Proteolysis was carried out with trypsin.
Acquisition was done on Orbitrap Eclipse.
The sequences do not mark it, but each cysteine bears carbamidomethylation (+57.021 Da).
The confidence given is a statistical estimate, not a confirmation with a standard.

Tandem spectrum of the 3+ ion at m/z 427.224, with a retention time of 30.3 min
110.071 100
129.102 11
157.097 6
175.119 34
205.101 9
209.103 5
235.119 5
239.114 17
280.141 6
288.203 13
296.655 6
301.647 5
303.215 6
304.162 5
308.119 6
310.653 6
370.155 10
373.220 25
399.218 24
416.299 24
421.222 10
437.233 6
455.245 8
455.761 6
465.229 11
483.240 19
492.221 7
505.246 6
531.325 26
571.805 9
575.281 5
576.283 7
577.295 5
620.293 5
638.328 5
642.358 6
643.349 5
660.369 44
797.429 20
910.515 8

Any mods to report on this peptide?
No reportable modification.

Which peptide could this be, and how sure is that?
HTMLHEDLKR
Est. probability: 99%

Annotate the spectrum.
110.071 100 H immonium
129.102 11 unassigned
157.097 6 unassigned
175.119 34 y1
205.101 9 unassigned
209.103 5 unassigned
235.119 5 unassigned
239.114 17 b2
280.141 6 unassigned
288.203 13 unassigned
296.655 6 unassigned
301.647 5 b5-H2O++
303.215 6 y2
304.162 5 unassigned
308.119 6 unassigned
310.653 6 b5++
370.155 10 b3
373.220 25 unassigned
399.218 24 y6++
416.299 24 y3
421.222 10 p-H2O+++
437.233 6 unassigned
455.245 8 a4
455.761 6 y7++
465.229 11 b4-H2O
483.240 19 b4
492.221 7 unassigned
505.246 6 unassigned
531.325 26 y4
571.805 9 y9++
575.281 5 unassigned
576.283 7 unassigned
577.295 5 unassigned
620.293 5 b5
638.328 5 unassigned
642.358 6 y5-H2O
643.349 5 y5-NH3
660.369 44 y5
797.429 20 y6
910.515 8 y7

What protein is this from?
Citrate synthase 1 (gltA2, P9WPD5), residues 113 to 122.

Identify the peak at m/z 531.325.
The m/z 531.325 peak is y4, meaning the last 4 residues (DLKR), charge 1+.

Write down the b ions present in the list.
b2, b3, b4 and b5.

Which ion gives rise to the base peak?
At m/z 110.071: H immonium, corresponding to the immonium ion of histidine.